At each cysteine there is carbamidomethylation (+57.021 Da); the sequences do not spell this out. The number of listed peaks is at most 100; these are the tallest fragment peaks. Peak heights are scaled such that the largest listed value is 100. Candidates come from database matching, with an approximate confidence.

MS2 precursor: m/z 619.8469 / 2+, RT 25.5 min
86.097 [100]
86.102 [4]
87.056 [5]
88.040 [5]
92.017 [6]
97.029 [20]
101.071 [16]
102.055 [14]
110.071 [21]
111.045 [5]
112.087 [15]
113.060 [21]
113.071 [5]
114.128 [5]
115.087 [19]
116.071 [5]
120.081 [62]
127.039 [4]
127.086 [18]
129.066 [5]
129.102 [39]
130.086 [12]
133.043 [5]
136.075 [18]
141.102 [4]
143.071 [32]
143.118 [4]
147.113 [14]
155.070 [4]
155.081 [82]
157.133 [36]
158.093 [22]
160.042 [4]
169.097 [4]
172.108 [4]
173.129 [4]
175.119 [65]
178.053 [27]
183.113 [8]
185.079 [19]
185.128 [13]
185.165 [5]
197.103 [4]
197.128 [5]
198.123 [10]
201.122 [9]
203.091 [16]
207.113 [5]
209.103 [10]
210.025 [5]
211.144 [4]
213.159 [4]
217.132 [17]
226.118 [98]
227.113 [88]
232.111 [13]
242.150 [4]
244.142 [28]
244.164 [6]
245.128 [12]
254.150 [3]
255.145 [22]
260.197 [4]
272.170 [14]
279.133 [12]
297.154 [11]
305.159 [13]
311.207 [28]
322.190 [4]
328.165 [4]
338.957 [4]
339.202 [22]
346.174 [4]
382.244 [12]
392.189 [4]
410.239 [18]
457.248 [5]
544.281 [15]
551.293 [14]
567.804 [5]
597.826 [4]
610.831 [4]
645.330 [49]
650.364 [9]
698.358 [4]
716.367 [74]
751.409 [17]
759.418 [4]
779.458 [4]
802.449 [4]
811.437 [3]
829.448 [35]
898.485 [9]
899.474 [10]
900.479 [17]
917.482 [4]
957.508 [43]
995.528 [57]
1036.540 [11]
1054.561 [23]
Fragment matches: y1 175.119 | y2 272.170 | y4 457.248 | y5 544.281 | y6 645.330 | y7 716.367 | y8 829.448 | y9 900.479 | y10 957.508 | y11 1054.561 | b2 185.128 | b4 339.202 | b5 410.239 | y1-NH3 158.093 | y2-NH3 255.145 | y7-H2O 698.358 | y8-H2O 811.437 | a2 157.133 | a4 311.207 | a5 382.244 | internal PGA 226.118 | internal GAL 242.150 | imm L/I 86.097 | imm Q 101.071 | imm R-NH3 112.087
Candidate: ALPGALATSGQPR - 0.99
Mods: none; Formula: C53H91N17O17; Precursor error: +1.1 ppm; Share of listed intensity explained: 44%; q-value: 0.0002; Protein match: Immunoglobulin superfamily containing leucine-rich repeat protein (Islr, Q6GU68); Residues: 291-303; Residues the ladder does not order: A1-L2, G10-Q11

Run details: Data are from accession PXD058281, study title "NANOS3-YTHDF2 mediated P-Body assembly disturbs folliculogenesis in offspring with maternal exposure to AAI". Sample species: Mus musculus. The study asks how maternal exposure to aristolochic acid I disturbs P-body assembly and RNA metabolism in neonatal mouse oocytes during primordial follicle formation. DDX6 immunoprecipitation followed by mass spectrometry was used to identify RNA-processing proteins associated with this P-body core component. The sample: extract: DDX6 immunoprecipitation. Proteolysis was carried out with trypsin. Setup: Q Exactive HF, HCD.